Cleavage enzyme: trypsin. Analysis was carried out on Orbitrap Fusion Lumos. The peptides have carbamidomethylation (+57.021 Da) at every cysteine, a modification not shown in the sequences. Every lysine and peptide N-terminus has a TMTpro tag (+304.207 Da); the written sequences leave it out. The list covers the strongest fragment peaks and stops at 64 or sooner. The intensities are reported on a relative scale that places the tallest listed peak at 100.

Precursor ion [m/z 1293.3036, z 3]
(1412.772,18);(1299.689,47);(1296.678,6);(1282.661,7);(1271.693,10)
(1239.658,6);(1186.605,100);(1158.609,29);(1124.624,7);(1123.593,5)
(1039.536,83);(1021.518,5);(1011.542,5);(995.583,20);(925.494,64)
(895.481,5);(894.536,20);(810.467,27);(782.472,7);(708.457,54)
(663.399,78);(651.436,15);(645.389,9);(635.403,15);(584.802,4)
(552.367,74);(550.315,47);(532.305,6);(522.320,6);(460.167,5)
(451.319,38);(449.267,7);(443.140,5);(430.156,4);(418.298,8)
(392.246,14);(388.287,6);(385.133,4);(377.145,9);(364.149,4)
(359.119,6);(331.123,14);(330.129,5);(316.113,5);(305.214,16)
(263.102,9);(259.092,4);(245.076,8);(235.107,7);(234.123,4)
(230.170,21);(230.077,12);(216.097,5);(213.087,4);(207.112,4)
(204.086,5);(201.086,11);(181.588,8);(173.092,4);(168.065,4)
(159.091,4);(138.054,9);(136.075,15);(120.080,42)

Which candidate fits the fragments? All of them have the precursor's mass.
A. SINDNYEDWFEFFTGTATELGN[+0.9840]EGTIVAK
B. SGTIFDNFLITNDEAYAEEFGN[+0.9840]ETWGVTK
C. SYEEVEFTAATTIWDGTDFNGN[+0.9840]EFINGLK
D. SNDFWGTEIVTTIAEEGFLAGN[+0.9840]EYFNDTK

Best fit: B

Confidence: 95%
Marked peaks:
y1	451.319
y2	552.367
y3	651.436
y4	708.457
y5	894.536
y6	995.583
y7	1124.624
y8	1239.658
y9	1296.678
b1	392.246
b2	449.267
b3	550.315
b4	663.399
b5	810.467
b6	925.494
b7	1039.536
b8	1186.605
b9	1299.689
b10	1412.772
b3-H2O	532.305
b4-H2O	645.389
b7-H2O	1021.518
b9-NH3	1282.661
a3	522.320
a4	635.403
a5	782.472
a7	1011.542
a8	1158.609
a9	1271.693
internal-EA-CO	173.092
internal-EA	201.086
internal-AY-CO	207.112
internal-TN	216.097
internal-DN	230.077
internal-AY	235.107
internal-DE	245.076
internal-EE	259.092
internal-FD	263.102
internal-DEA	316.113
internal-AEE	330.129
internal-TND	331.123
internal-NDE	359.119
internal-EAY	364.149
internal-FDN	377.145
internal-NDEA	430.156
internal-TNDE	460.167
immonium F	120.080
immonium Y	136.075
immonium W	159.091
intact tag	305.214